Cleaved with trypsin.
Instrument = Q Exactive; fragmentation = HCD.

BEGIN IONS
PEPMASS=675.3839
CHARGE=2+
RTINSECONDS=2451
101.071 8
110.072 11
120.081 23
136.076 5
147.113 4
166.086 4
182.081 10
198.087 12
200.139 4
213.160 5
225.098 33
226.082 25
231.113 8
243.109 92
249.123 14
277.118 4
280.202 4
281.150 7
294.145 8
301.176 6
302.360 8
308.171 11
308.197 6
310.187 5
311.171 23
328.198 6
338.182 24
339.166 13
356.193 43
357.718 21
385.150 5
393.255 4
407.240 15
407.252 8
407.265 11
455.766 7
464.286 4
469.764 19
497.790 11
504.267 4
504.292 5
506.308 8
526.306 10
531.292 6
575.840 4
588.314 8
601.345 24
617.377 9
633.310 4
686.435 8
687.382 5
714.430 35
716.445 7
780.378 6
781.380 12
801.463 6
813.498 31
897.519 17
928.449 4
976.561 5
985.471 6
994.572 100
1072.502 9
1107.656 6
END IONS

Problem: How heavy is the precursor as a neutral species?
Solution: The value is 1348.753 Da, the product of (m/z − 1.00728) and 2.

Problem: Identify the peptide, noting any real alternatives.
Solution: QNIPPLVGHLVY
Assignment confidence: confident

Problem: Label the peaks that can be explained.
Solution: 101.071 = a(1); 110.072 = immonium H; 136.076 = immonium Y; 182.081 = y(1); 213.160 = int. LV; 225.098 = b(2)-H2O; 226.082 = b(2)-NH3; 243.109 = b(2); 281.150 = y(2); 308.171 = int. GHL; 308.197 = int. IPP; 328.198 = a(3); 338.182 = b(3)-H2O; 339.166 = b(3)-NH3; 356.193 = b(3); 407.240 = int. LVGH; 407.265 = int. PPLV; 464.286 = int. PPLVG; 469.764 = b(9)-H2O++; 497.790 = y(9)++; 504.292 = int. PLVGH; 526.306 = b(10)-H2O++; 531.292 = y(4); 575.840 = b(11)-H2O++; 588.314 = y(5); 601.345 = int. PPLVGH; 617.377 = int. PLVGHL; 687.382 = y(6); 801.463 = b(8)-H2O; 897.519 = y(8); 994.572 = y(9); 1107.656 = y(10)

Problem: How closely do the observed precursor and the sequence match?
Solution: Calculated m/z 675.3824 implies an error of +2.2 ppm.

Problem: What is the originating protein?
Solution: DUF1440 domain-containing protein (JBK99_14215, A0AAN5Q5X8), residues 127 to 138; number of other genes with the same peptide: 4.

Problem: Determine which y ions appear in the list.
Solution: y1, y2, y4, y5, y6, y8, y9 and y10.